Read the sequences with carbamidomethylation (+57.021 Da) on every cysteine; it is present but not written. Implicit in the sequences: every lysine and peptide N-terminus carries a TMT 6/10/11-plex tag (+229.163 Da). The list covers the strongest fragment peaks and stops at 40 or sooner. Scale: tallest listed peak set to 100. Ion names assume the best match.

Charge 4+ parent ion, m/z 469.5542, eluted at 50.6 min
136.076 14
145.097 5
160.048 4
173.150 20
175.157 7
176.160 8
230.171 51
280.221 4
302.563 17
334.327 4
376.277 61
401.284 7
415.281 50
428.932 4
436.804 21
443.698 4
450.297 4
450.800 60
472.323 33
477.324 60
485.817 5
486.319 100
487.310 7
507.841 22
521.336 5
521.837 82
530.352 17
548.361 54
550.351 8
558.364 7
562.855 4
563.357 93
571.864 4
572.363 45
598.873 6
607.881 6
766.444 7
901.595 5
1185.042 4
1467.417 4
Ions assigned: y1 +K at 376.277, y2 +T at 477.324, y3 +A at 548.361, b3++ +KLE at 415.281, b4++ +A at 450.800, b5++ +A at 486.319, b6++ +A at 521.837, b7++ +T at 572.363, b8++ +A at 607.881, y3-H2O at 530.352, b7-H2O++ at 563.357, b8-H2O++ at 598.873, intact tag at 230.171
Sequences that fit:
1. KLEAAATALATK: 99%
Modifications: only the fixed ones | Formula: C76[13C]12H154N17[15N]3O23 | Precursor error: +3.6 ppm | Explained intensity: 74% | Protein match: Large ribosomal subunit protein uL4 (Rpl4, Q9D8E6) | Residues: 353-364 | Observed mass: 1874.188 Da | Residues whose order the peaks leave open: K1-E3

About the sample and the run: This sample is of Mus musculus origin. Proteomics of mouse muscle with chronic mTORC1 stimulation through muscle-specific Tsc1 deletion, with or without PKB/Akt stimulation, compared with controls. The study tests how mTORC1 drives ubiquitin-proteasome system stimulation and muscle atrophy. Conditions of this sample: material: skeletal muscle. The sample was digested using trypsin. Acquired on Q Exactive HF.